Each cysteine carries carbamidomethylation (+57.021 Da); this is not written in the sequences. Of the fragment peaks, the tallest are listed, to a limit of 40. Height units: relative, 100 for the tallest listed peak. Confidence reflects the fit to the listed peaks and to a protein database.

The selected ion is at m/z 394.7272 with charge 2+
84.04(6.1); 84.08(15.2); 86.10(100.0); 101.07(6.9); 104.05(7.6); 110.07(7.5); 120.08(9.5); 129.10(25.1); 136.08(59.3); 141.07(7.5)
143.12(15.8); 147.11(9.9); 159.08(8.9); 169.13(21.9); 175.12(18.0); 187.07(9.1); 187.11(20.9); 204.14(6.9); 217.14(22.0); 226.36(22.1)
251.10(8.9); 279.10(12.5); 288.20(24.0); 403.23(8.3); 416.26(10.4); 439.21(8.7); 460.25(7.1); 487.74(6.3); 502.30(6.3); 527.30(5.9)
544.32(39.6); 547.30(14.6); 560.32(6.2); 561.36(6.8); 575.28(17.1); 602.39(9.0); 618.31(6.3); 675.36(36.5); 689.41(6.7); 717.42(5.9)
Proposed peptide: ADATLIGK, 90%
PTMs: none; Formula: C34H61N9O12; Calculated mass: 787.4440 Da; Error: -5.2 ppm; Intensity explained: 33%; Bonds covered: 4 of 7; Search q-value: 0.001; Protein match: Protein TANC1 (TANC1, Q9C0D5); Neutral mass: 787.440 Da; Residues whose order the peaks leave open: A3-I6
Fragment annotation: imm(K-NH3) at 84.08, imm(L/I) at 86.10, y1-H2O at 129.10, y1 at 147.11, a2 at 159.08, b2 at 187.07, y2-NH3 at 187.11, y2 at 204.14, y6 at 602.39, y7 at 717.42

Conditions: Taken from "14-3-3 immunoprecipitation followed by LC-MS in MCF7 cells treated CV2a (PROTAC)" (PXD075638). Biological source: Homo sapiens. Conditions of this sample: strain: MCF7; material: cells; extract: pan-14-3-3 immunoprecipitation. Protease for the digest: trypsin. Precursors were fragmented using HCD; instrument: Orbitrap Exploris 480.